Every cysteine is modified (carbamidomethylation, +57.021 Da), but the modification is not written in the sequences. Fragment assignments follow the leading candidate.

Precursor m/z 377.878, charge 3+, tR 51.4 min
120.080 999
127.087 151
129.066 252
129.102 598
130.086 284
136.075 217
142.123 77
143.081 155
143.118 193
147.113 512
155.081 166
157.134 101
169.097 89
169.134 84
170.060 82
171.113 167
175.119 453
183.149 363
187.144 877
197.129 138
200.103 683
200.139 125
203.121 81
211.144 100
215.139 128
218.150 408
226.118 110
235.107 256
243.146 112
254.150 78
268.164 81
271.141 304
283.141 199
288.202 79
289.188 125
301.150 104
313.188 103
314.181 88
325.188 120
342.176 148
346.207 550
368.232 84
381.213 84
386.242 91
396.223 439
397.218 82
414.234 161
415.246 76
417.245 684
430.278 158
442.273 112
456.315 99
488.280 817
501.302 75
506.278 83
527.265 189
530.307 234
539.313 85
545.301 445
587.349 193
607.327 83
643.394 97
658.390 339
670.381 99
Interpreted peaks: y1+ +K 147.11 | y2+ +A 218.15 | y3+ +A 289.19 | y4+ +G 346.21 | y5+ +A 417.25 | y6+ +A 488.28 | y7+ +V 587.35 | b2+ +TI 215.14 | b5+ +GAA 414.23 | y1-H2O+ 129.10 | y1-NH3+ 130.09 | y2-H2O+ 200.14 | b2-H2O+ 197.13 | b3-H2O+ 254.15 | b4-H2O+ 325.19 | b5-H2O+ 396.22 | b6-H2O+ 527.27 | a2+ 187.14 | a5+ 386.24 | int GAA 200.10 | int AAGA 271.14 | int IGAA 313.19
Rank 1: TIGAAMVAAGAAK
Confidence: 99%
Elemental formula: C48H86N14O15S
Share of listed intensity explained: 52%
Bonds covered: 9 of 12
Precursor neutral mass: 1130.612 Da
Order not shown by the fragments: T1-I2, G3-A5

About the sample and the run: The material is from Cupriavidus metallidurans CH34. Sample details: medium: Tris-buffered mineral salt medium with sodium gluconate. enzyme=trypsin. Instrument: Orbitrap Exploris 480, HCD.